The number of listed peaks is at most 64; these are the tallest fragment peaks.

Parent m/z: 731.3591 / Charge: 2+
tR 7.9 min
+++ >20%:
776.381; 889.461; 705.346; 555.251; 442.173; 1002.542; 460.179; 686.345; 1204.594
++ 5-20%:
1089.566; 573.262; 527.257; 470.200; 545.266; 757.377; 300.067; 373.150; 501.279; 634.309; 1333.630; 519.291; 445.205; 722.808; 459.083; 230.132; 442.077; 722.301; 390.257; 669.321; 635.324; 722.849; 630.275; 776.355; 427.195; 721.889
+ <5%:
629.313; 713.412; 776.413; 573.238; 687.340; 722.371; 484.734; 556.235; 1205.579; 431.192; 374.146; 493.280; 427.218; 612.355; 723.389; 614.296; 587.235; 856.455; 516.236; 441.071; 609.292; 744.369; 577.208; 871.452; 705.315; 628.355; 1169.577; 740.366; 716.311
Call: (cam)-AEDSLLAADETAAK - more likely than not; AE(cam)DSLLAADETAAK - less likely
The peaks do not settle the modification site.
Protein's organism: Mus musculus | Neutral mass: 1460.704 Da
Peak labels, taking the likeliest candidate:
b5-H2O+ 555.25
b5+ 573.26
y6+ 634.31
b6+ 686.35
y7-H2O+ 687.34
y7+ 705.35
p-NH3++ 722.85
b7+ 757.38
y8+ 776.38
y9-H2O+ 871.45
y9+ 889.46
y10+ 1002.54
y11+ 1089.57
y12+ 1204.59
y13+ 1333.63

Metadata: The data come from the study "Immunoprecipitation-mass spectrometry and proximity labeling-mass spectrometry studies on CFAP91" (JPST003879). Taxon: Mus musculus. The sample: method: nanoLC-MS/MS, timsTOF Pro. Enzyme: trypsin.